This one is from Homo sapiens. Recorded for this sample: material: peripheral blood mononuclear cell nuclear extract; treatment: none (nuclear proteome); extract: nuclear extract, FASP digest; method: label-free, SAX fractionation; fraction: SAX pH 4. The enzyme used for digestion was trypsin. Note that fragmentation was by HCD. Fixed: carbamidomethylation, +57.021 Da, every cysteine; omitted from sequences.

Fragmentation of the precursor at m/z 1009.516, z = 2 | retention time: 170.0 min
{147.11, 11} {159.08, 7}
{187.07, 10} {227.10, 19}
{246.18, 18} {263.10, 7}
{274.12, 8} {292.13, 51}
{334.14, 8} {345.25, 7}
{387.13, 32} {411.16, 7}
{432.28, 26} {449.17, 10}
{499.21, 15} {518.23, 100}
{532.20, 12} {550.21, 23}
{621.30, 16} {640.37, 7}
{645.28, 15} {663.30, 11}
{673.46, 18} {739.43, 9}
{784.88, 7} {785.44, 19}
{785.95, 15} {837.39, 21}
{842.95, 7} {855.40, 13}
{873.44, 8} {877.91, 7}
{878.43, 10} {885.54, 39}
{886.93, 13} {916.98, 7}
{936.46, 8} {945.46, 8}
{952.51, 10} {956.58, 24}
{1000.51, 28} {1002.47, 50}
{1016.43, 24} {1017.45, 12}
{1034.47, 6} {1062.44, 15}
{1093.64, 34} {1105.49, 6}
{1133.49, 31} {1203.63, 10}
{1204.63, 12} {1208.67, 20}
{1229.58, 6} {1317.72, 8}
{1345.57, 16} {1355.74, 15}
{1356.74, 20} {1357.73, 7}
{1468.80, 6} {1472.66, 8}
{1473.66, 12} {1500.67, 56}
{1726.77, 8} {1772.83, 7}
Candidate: DAFDTLFDHAPDKLSVVK [99%]
Chemical formula: C92H140N22O29; Share of listed intensity explained: 49%; Backbone bonds with an ion: 15 of 17; Protein match: Beta-parvin (PARVB, Q9HBI1); Species: Homo sapiens; Measured neutral mass: 2017.017 Da
Assigned peaks:
{147.11, 11} [y1] {159.08, 7} [a2]
{187.07, 10} [b2] {227.10, 19} [?]
{246.18, 18} [y2] {263.10, 7} [int. FD]
{274.12, 8} [?] {292.13, 51} [?]
{334.14, 8} [b3] {345.25, 7} [y3]
{387.13, 32} [?] {411.16, 7} [?]
{432.28, 26} [y4] {449.17, 10} [b4]
{499.21, 15} [?] {518.23, 100} [?]
{532.20, 12} [b5-H2O] {550.21, 23} [b5]
{621.30, 16} [?] {640.37, 7} [int. PDKLSV]
{645.28, 15} [b6-H2O] {663.30, 11} [b6]
{673.46, 18} [y6] {739.43, 9} [?]
{784.88, 7} [?] {785.44, 19} [y14++]
{785.95, 15} [?] {837.39, 21} [b15++]
{842.95, 7} [y15++] {855.40, 13} [?]
{873.44, 8} [?] {877.91, 7} [b16-H2O++]
{878.43, 10} [?] {885.54, 39} [y8]
{886.93, 13} [b16++] {916.98, 7} [?]
{936.46, 8} [b17++] {945.46, 8} [?]
{952.51, 10} [?] {956.58, 24} [y9]
{1000.51, 28} [parent-H2O++] {1002.47, 50} [?]
{1016.43, 24} [?] {1017.45, 12} [?]
{1034.47, 6} [?] {1062.44, 15} [b9]
{1093.64, 34} [y10] {1105.49, 6} [a10]
{1133.49, 31} [b10] {1203.63, 10} [?]
{1204.63, 12} [?] {1208.67, 20} [y11]
{1229.58, 6} [?] {1317.72, 8} [?]
{1345.57, 16} [b12] {1355.74, 15} [y12]
{1356.74, 20} [y12 iso1] {1357.73, 7} [?]
{1468.80, 6} [y13] {1472.66, 8} [?]
{1473.66, 12} [b13] {1500.67, 56} [?]
{1726.77, 8} [?] {1772.83, 7} [?]